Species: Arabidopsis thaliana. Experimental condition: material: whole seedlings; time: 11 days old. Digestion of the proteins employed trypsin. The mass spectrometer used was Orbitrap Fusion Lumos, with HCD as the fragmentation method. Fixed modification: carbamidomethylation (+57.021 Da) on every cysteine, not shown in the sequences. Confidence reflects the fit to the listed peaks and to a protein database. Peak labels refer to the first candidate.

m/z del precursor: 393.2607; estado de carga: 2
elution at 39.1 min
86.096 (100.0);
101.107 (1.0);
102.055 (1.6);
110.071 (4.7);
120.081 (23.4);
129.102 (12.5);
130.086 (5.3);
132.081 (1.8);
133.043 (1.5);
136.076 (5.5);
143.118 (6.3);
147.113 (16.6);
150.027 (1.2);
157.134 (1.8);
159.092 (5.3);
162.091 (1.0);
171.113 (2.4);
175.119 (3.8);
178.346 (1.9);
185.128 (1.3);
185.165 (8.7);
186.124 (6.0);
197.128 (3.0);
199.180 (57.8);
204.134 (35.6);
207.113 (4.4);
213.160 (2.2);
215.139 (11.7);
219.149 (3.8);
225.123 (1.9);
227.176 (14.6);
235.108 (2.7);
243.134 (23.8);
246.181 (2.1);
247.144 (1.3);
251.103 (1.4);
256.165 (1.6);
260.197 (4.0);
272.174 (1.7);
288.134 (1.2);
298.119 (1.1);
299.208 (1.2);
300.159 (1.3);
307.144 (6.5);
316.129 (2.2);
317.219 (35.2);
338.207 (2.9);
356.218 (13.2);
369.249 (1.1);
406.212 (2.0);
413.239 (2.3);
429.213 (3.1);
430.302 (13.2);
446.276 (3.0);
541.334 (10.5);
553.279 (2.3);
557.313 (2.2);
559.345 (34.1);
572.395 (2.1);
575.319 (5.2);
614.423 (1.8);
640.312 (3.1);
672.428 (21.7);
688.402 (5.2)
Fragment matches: 147.113 y1 +K, 260.197 y2 +L, 317.219 y3 +G, 430.302 y4 +L, 559.345 y5 +E, 672.428 y6 +L, 227.176 b2 +LL, 356.218 b3 +E, 129.102 y1-H2O, 130.086 y1-NH3, 299.208 y3-H2O, 541.334 y5-H2O, 338.207 b3-H2O, 199.180 a2, 143.118 LG-CO internal, 171.113 LG internal, 215.139 LE-CO internal, 225.123 LE-H2O internal, 243.134 LE internal, 413.239 LELG internal, 86.096 imm(L/I), 101.107 imm(K), 102.055 imm(E)
Leading candidate: LLELGLK (prob. 85%); alternatively LLEILGK (prob. 10%)
Another sequence also explains some of the peaks.
PTMs: none
Calculated mass: 784.5058 Da
Bonds covered: 6 of 6
Neutral mass: 784.507 Da
Residues whose order the peaks leave open: none